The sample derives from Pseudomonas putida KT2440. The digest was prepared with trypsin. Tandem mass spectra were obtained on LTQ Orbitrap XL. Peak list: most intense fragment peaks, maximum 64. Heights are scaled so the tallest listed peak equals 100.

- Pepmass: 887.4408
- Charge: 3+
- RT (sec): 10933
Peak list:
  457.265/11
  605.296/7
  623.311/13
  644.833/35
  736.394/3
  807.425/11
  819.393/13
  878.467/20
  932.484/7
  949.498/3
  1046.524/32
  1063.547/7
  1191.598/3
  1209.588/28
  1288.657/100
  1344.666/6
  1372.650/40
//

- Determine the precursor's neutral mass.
  A neutral mass of 2659.301 Da follows from (m/z − 1.00728) × 3.

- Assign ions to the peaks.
  623.311  y5
736.394  y6
807.425  y7
878.467  y8
949.498  y9
1063.547  y10
1191.598  y12
1288.657  y13
644.833  y13²⁺
819.393  b7
932.484  b8
1046.524  b9
1209.588  b10
605.296  b10²⁺
1372.650  b11

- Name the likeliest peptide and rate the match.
  LRDDATFINYYPGANAAALGYVER (prob. 0.99)